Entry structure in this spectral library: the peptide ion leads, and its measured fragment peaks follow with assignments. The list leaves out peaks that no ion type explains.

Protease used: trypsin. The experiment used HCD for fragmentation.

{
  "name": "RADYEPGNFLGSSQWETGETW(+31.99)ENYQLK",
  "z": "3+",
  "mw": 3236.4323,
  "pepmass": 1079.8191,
  "m_z": [260.196, 269.124, 293.111, 316.128, 343.170, 350.134, 370.244, 371.227, 388.253, 416.192, 417.176, 506.234, 525.737, 529.275, 551.317, 607.279, 635.277, 665.364, 789.348, 794.399, 903.389, 995.446, 1012.474, 1050.457, 1113.521, 1135.551, 1163.546, 1203.548, 1220.558, 1242.556, 1279.602, 1281.560, 1299.583, 1307.595, 1377.608, 1382.614, 1394.637, 1400.627, 1505.638, 1511.648, 1522.686, 1529.674, 1698.706, 1708.755, 1715.758, 1837.813, 2074.876],
  "relInt": [130, 127, 53, 77, 230, 56, 62, 65, 97, 102, 63, 97, 104, 57, 140, 144, 999, 199, 61, 136, 405, 77, 170, 434, 336, 174, 351, 56, 187, 105, 58, 60, 403, 194, 57, 67, 108, 456, 47, 110, 347, 273, 64, 96, 164, 66, 79],
  "label": ["y2", "PGN internal", "YE internal", "WE internal", "b3", "ADY internal", "y3-H2O", "y3-NH3", "y3", "PGNF internal", "WET internal", "b4", "b9(2+)", "PGNFL internal", "y4", "a5", "b5", "y5", "b7", "y6", "b8", "y7-NH3", "y7", "b9", "y8", "a10", "b10", "b11-NH3", "b11", "y9", "a12", "y10-H2O", "y10", "b12", "b13-NH3", "y11-H2O", "b13", "y11", "y25(2+)", "y12-H2O", "b14", "y12", "y13-NH3", "b15", "y13", "b16", "y17"]
}
Estimated confidence: fairly confident, 90%